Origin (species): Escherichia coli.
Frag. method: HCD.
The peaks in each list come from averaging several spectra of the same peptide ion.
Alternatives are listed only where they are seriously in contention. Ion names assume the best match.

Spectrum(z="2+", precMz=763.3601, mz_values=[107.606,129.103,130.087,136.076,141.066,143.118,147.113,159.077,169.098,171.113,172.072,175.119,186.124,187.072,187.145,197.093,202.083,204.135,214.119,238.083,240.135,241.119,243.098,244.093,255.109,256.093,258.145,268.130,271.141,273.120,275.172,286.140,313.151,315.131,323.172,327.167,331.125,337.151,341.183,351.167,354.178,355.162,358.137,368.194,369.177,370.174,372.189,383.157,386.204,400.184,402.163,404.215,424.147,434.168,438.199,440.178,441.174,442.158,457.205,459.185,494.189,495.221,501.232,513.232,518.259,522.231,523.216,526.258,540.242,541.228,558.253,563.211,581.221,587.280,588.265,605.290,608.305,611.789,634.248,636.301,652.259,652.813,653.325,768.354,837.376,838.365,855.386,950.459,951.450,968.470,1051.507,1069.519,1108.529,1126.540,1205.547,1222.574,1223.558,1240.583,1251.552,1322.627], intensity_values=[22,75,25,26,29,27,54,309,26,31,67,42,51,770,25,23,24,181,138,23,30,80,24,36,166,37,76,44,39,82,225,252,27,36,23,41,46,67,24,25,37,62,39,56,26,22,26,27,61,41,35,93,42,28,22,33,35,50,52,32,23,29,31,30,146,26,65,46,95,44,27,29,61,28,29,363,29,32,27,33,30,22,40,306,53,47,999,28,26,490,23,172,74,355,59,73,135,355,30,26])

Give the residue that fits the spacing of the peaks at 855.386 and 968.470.
A difference of 113.084 is observed; it matches leucine or isoleucine (L/I), residue mass 113.084.

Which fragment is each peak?
147.11 -> y1 +K, 204.14 -> y2 +G, 275.17 -> y3 +A, 404.22 -> y4 +E, 518.26 -> y5 +N, 605.29 -> y6 +S, 768.35 -> y7 +Y, 855.39 -> y8 +S, 968.47 -> y9 +I, 1069.52 -> y10 +T, 1126.54 -> y11 +G, 1240.58 -> y12 +N, 187.07 -> b2 +DA, 286.14 -> b3 +V, 400.18 -> b4 +N, 457.21 -> b5 +G, 558.25 -> b6 +T, 1251.55 -> b12, 129.10 -> y1-H2O, 130.09 -> y1-NH3, 186.12 -> y2-H2O, 386.20 -> y4-H2O, 501.23 -> y5-NH3, 587.28 -> y6-H2O, 588.27 -> y6-NH3, 837.38 -> y8-H2O, 838.37 -> y8-NH3, 950.46 -> y9-H2O, 951.45 -> y9-NH3, 1051.51 -> y10-H2O, 526.26 -> y10-H2O^2+, 1108.53 -> y11-H2O, 1222.57 -> y12-H2O, 1223.56 -> y12-NH3, 611.79 -> y12-H2O^2+, 268.13 -> b3-H2O, 383.16 -> b4-NH3, 440.18 -> b5-NH3, 540.24 -> b6-H2O, 541.23 -> b6-NH3, 653.33 -> b7-H2O, 159.08 -> a2, 258.15 -> a3, 372.19 -> a4, 143.12 -> AV-CO internal, 171.11 -> AV internal, 172.07 -> NG internal, 202.08 -> SN internal, 214.12 -> VN internal, 244.09 -> NE internal, 255.11 -> NGT-H2O internal, 271.14 -> VNG internal, 273.12 -> NGT internal, 315.13 -> NEA internal, 331.13 -> SNE internal, 402.16 -> SNEA internal, 494.19 -> YSNE internal, 136.08 -> imm. Y

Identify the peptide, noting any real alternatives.
#1 DAVNGTISYSNEAGK (prob. 99%)